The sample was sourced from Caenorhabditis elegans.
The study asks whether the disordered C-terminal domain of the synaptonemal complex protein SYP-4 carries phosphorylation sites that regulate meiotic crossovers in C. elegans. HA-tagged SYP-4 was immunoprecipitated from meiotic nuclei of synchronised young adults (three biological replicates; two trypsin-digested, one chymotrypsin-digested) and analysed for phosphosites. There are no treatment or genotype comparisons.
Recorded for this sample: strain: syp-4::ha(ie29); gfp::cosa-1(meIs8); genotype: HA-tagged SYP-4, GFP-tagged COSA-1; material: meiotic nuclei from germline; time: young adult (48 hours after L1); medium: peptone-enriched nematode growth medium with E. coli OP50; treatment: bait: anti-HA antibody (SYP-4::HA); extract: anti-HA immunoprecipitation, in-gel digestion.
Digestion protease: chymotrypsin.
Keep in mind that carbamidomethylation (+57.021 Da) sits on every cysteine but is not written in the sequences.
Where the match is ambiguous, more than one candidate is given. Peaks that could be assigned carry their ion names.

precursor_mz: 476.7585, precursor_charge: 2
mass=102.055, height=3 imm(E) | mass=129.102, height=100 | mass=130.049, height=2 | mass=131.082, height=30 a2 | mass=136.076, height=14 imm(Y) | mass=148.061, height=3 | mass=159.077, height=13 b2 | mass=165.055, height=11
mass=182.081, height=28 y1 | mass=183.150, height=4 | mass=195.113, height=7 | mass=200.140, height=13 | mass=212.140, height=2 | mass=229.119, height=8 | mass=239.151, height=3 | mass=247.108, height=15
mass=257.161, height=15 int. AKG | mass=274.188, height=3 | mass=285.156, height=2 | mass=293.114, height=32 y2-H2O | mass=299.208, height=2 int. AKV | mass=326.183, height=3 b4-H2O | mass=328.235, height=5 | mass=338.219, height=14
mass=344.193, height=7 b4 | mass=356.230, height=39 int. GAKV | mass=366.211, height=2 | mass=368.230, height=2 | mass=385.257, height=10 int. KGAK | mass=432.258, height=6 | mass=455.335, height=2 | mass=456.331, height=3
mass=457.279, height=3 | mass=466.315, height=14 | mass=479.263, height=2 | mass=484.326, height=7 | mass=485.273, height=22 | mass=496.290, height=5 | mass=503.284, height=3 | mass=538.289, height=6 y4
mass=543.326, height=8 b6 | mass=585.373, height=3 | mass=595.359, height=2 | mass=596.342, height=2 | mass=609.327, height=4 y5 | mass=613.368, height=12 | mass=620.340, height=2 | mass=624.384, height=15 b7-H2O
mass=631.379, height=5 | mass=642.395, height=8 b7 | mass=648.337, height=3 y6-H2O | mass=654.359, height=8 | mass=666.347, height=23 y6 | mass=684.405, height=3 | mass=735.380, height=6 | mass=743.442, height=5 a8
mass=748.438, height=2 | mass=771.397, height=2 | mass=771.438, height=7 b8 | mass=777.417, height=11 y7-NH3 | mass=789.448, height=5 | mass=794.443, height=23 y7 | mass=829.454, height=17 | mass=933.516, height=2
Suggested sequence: SAKGAKVEY - 99%
Molecular formula: C42H69N11O14 | Monoisotopic mass: 951.5025 Da | Precursor error: -0.1 ppm | Share of listed intensity explained: 48% | Backbone bonds with an ion: 7 of 8 | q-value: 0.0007 | Protein match: Chaperonin homolog Hsp-60, mitochondrial (hsp-60, P50140) | Taxon: Caenorhabditis elegans | Neutral mass: 951.502 Da